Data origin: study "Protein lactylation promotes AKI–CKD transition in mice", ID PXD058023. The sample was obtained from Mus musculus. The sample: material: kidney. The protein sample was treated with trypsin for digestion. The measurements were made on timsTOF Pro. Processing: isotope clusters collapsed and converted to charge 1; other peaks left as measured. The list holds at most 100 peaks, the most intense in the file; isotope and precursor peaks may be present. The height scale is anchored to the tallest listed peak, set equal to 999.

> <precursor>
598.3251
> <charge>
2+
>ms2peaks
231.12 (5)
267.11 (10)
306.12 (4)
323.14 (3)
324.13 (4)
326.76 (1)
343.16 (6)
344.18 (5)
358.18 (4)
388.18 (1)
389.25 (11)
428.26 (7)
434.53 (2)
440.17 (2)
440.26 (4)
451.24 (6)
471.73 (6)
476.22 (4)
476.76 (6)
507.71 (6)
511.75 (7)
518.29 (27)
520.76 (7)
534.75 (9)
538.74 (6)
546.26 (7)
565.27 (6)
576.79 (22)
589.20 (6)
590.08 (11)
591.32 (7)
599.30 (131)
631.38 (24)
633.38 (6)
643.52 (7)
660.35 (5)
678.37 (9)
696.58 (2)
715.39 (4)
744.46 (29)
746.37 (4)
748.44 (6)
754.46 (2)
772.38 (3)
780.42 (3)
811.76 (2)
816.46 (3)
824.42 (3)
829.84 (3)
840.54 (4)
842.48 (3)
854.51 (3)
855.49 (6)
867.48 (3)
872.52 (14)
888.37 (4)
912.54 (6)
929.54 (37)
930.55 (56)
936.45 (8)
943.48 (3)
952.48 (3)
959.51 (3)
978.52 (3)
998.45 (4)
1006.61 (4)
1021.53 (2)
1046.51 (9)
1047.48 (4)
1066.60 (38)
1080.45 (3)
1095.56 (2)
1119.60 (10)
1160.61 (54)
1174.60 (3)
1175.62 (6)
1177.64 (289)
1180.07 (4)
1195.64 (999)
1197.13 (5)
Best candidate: EHGQLLEK(hib)R, probability 0.40
Measured neutral mass: 1194.636 Da
Matched peaks: 267.11 (b(2)), 324.13 (b(3)), 389.25 (y(2)), 518.29 (y(3)), 565.27 (b(5)), 631.38 (y(4)), 744.46 (y(5)), 854.51 (y(6)-18), 855.49 (y(6)-17), 872.52 (y(6)), 929.54 (y(7)), 1021.53 (b(8)), 1066.60 (y(8)), 1195.64 (precursor)